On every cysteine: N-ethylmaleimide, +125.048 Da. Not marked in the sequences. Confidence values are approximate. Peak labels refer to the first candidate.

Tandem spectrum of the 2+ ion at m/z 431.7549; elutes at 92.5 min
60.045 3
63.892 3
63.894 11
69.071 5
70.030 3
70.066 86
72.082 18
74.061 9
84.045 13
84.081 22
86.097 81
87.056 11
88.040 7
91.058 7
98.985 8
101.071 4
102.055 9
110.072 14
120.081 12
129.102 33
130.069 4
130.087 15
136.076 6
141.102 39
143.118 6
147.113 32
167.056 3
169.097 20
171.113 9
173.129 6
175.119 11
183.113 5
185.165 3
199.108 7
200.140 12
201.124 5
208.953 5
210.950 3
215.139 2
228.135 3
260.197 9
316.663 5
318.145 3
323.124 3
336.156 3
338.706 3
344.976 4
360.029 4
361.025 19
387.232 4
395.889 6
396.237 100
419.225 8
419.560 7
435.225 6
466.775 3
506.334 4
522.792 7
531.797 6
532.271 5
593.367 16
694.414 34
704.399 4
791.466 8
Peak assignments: 147.113 y1 +K | 260.197 y2 +I | 506.334 y4 +FV | 593.367 y5 +S | 694.414 y6 +T | 791.466 y7 +P | 396.237 y7^2 | 169.097 b2 +AP | 129.102 y1-H2O | 130.087 y1-NH3 | 338.706 y6-H2O^2 | 387.232 y7-H2O^2 | 141.102 a2 | 171.113 PT-CO internal | 199.108 PT internal | 318.145 TSF-H2O internal | 336.156 TSF internal | 435.225 TSFV internal | 60.045 Imm-S | 70.066 Imm-P | 72.082 Imm-V | 74.061 Imm-T | 84.081 Imm-K-NH3 | 86.097 Imm-L/I | 120.081 Imm-F
ID: APTSFVIK (near certain)
Mods: none
Matched intensity: 70%
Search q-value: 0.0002
Protein match: LP02352p (Dmel\CG18596, Q9VD22)
Location: 649-656
Organism: Drosophila melanogaster

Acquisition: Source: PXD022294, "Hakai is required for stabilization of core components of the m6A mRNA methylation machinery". The sample is from Drosophila melanogaster. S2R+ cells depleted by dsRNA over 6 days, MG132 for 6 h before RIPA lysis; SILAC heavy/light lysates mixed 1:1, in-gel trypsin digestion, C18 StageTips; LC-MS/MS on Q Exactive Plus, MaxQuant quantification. Recorded for this sample: strain: S2R+; material: cells; genotype: control knockdown (lacZ dsRNA). The protein sample was treated with trypsin for digestion. Setup: Q Exactive Plus, HCD.